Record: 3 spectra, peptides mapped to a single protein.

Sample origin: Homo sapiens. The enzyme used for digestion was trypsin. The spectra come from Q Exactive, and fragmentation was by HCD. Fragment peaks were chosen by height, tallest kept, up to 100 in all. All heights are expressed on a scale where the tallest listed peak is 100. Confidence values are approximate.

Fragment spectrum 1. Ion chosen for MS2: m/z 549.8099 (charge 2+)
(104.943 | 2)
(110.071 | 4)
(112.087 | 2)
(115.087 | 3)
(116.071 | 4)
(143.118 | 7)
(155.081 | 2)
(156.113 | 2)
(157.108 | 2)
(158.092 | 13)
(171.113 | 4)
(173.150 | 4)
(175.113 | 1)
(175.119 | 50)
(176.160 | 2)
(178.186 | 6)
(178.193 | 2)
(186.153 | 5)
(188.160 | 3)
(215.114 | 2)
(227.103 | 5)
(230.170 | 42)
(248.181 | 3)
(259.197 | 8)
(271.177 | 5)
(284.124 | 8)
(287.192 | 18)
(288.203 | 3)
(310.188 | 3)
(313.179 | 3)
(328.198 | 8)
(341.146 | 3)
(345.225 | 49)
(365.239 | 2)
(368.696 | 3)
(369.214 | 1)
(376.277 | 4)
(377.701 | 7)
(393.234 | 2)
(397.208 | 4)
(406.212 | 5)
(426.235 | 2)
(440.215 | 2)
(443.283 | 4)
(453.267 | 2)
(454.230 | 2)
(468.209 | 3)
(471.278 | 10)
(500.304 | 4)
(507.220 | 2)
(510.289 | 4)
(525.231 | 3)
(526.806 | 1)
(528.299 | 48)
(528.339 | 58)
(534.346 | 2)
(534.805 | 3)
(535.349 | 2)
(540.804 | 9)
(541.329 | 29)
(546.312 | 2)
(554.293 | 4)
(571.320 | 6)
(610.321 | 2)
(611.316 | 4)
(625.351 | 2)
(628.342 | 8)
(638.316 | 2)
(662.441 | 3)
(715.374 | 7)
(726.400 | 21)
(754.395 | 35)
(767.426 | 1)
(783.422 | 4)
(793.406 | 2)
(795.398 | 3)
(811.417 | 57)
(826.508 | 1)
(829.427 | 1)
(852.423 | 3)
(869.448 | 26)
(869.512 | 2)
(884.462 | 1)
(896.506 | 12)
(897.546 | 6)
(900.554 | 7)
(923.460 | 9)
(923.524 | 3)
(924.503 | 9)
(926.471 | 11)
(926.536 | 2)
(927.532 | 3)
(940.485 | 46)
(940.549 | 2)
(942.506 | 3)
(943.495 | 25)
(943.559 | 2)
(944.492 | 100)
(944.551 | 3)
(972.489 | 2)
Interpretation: (tmt)-GPSGPQ(deam)GIR
Estimated confidence: 99%
Competing matches: n/a
Explained peaks: 811.417 b7; 175.119 y1; 345.225 y3; 528.299 b4; 230.170 intact tag; 754.395 b6; 726.400 a6; 287.192 b1; 158.092 y1-NH3; 896.506 a8; 471.278 b3; 540.804 prec-H2O(2+); 924.503 b8; 628.342 y6; 328.198 y3-NH3; 284.124 int. GPQ(deam); 259.197 a1; 715.374 y7; 571.320 y5; 271.177 y2-NH3; 510.289 b4-H2O; 397.208 int. PQ(deam)GI; 783.422 a7; 443.283 a3; 611.316 y6-NH3; 500.304 a4; 554.293 y5-NH3; 525.231 int. PSGPQ(deam)G; 288.203 y2; 341.146 int. GPQ(deam)G; 468.209 int. PSGPQ(deam); 795.398 y8-NH3; 112.087 immonium R-NH3; 793.406 b7-H2O; 625.351 b5; 453.267 b3-H2O; 157.108 y1-H2O

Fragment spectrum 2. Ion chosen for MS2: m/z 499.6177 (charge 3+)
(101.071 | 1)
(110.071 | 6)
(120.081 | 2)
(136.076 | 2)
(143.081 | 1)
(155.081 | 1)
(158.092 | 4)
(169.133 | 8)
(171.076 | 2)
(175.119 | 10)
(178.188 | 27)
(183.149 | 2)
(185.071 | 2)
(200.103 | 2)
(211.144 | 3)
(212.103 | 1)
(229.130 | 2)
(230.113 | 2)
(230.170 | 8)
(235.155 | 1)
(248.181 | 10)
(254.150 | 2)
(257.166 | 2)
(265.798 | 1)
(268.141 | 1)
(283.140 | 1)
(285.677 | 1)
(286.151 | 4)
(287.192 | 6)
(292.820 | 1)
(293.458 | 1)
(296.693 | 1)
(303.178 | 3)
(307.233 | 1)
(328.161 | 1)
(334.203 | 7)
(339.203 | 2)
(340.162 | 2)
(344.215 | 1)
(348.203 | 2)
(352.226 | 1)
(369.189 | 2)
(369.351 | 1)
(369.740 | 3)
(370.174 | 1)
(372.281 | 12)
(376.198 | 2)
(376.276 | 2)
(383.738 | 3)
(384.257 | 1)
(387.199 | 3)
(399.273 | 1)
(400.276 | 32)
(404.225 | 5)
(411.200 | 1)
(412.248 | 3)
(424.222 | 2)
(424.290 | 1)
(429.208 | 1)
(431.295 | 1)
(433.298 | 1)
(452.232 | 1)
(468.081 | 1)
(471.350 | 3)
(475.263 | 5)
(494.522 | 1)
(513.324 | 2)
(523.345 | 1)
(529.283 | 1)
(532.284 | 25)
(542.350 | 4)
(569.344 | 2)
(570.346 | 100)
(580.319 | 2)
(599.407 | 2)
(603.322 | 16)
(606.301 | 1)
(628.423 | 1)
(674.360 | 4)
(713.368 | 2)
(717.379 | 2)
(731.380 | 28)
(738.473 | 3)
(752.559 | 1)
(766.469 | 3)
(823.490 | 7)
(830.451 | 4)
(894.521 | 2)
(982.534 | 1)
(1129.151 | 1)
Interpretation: (tmt)-GIP(ox)GPVGAAGATGAR
Estimated confidence: 90%
Competing matches: n/a
Explained peaks: 570.346 b4; 400.276 b2; 731.380 y9; 532.284 y6; 603.322 y7; 372.281 a2; 175.119 y1; 230.170 intact tag; 823.490 b7; 287.192 b1; 404.225 y4; 475.263 y5; 830.451 y10; 542.350 a4; 674.360 y8; 286.151 y3-NH3; 158.092 y1-NH3; 738.473 a6; 387.199 y4-NH3; 303.178 y3; 766.469 b6; 229.130 y2-NH3; 424.222 int. P(ox)GPVG; 230.113 int. GAT; 171.076 int. P(ox)G; 200.103 int. GAA; 713.368 y9-H2O; 894.521 b8; 254.150 int. GPV; 513.324 b3; 143.081 int. AA; 212.103 int. GAT-H2O; 155.081 int. GP

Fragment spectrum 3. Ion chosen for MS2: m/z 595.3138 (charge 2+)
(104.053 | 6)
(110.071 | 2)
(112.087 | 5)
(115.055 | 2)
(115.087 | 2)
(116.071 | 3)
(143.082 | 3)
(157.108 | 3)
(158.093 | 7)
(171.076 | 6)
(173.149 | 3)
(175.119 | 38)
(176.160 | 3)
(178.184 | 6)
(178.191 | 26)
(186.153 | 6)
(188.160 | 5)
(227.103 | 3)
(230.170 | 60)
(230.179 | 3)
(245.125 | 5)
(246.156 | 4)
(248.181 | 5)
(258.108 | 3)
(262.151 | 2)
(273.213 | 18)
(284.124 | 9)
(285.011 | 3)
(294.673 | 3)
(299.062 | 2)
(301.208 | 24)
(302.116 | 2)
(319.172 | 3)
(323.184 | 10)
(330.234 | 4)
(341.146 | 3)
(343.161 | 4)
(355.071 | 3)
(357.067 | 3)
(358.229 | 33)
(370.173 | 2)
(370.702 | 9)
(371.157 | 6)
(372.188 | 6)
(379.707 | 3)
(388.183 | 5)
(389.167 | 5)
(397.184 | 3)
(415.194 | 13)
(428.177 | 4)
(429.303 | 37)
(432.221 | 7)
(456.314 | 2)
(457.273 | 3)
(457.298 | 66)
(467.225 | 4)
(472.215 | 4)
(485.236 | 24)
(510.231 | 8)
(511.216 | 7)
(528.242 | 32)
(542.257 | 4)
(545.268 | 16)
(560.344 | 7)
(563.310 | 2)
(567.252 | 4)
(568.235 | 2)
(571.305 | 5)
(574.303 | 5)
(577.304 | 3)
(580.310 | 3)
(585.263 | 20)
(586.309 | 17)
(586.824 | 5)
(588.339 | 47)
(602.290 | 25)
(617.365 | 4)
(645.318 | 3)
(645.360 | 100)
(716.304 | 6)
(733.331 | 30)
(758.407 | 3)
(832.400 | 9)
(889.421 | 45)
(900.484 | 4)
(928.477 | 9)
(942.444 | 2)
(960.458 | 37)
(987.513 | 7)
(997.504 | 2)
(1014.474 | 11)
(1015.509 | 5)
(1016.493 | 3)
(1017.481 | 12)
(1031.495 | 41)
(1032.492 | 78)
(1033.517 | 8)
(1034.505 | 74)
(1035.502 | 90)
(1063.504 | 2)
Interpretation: (tmt)-AGVMGP(ox)P(ox)GSR
Estimated confidence: 90%
Competing matches: n/a
Explained peaks: 645.360 b5; 457.298 b3; 230.170 intact tag; 588.339 b4; 889.421 y9; 175.119 y1; 429.303 a3; 358.229 b2; 528.242 y5-NH3; 733.331 y7; 602.290 y6; 301.208 b1; 585.263 y6-NH3; 273.213 a1; 586.309 prec-H2O(2+); 545.268 y5; 415.194 y4-NH3; 832.400 y8; 928.477 b8; 284.124 int. GP(ox)P(ox); 432.221 y4; 987.513 a9; 560.344 a4; 158.093 y1-NH3; 371.157 int. P(ox)P(ox)GS; 716.304 y7-NH3; 171.076 int. GP(ox); 104.053 immonium M; 1015.509 b9; 245.125 y2-NH3; 112.087 immonium R-NH3; 617.365 a5; 900.484 a8; 330.234 a2; 143.082 int. GP(ox)-CO; 319.172 y3; 227.103 int. P(ox)P(ox); 157.108 y1-H2O; 258.108 int. P(ox)GS; 341.146 int. GP(ox)P(ox)G; 758.407 b6; 997.504 b9-H2O; 262.151 y2; 302.116 int. MGP(ox)

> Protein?
Collagen alpha-2(I) chain (COL1A2, P08123).

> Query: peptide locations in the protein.
GIPGPVGAAGATGAR (328-342), AGVMGPPGSR (414-423), GPSGPQGIR (997-1005).

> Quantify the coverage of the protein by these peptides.
Sequence coverage is 2% (34 of 1366 residues).